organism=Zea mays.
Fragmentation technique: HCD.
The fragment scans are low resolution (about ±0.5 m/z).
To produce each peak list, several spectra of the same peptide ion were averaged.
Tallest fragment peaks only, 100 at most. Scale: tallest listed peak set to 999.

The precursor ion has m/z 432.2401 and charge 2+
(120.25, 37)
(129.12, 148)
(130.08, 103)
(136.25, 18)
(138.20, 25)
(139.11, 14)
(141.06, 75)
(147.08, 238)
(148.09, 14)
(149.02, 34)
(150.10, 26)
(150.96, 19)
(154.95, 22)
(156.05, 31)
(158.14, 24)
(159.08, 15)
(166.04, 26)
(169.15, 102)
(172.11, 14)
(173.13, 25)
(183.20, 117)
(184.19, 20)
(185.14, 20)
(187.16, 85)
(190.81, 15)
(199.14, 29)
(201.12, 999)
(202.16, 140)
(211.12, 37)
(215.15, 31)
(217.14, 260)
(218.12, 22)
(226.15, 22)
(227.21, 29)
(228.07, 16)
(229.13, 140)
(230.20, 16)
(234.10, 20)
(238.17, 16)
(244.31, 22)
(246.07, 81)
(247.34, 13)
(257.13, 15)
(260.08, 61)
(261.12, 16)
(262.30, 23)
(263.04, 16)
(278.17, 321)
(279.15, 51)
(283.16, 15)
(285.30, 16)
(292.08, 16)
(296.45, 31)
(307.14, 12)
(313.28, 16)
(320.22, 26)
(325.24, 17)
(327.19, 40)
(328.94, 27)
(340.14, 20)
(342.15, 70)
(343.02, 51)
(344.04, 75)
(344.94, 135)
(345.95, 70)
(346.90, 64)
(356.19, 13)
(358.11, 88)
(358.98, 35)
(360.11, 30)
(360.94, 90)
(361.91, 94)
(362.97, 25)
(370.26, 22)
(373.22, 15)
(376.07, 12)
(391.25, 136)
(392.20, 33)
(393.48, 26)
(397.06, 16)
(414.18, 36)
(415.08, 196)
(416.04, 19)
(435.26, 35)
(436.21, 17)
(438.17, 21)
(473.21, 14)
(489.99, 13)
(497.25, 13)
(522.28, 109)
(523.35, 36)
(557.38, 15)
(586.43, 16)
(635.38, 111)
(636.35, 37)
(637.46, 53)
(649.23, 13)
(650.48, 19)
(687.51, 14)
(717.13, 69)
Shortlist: {"DLLMIMK": "50%", "DILMIMK": "50%"}
Fragment ions, assuming the first:
a2	201.12
y2	278.17
y1	147.08
y1-H2O	129.12
b2	229.13
y3	391.25
y5	635.38
y4	522.28
b3	342.15
b2-H2O	211.12
y5+i	636.35
y4+i	523.35
y3+i	392.20